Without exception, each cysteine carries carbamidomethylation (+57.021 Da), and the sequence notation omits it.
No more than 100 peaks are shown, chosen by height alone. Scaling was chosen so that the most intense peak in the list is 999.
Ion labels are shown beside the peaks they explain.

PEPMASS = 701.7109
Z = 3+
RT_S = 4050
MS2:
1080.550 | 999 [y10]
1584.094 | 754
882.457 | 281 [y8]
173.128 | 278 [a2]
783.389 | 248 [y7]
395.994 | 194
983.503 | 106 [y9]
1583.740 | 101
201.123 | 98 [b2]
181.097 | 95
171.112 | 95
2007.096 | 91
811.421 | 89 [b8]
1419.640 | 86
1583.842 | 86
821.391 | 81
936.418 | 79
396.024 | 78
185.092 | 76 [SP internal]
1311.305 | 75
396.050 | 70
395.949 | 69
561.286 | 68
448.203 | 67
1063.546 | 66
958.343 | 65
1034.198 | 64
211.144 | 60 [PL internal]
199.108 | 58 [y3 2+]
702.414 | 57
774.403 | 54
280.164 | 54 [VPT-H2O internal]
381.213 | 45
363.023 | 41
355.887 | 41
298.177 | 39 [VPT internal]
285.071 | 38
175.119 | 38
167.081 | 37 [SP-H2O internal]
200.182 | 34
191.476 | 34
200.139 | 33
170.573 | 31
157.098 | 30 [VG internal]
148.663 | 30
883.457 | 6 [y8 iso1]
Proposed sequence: TVSPSEPLLVPTVGTLDSYK
Conf.: strong, 90%
Chemical formula: C95H155N21O32
Calculated mass: 2102.1147 Da
Precursor error: -1.8 ppm
Matched intensity: 47%
Cleavages seen: 7 of 19
Protein: Putative sorting and assembly machinery (Sam50) protein (A0A3Q0KSI1)
Location: 343-362
Measured neutral mass: 2102.111 Da
Stretches of unproven order: T1-V2, S3-L8, L9-V10, G14-D17, S18-K20

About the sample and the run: Biological source: Schistosoma mansoni. Recorded for this sample: material: esophageal fragment of adult worm; time: adult, 45 days after mouse infection. The sample was digested using trypsin. Spectrometer: Q Exactive HF.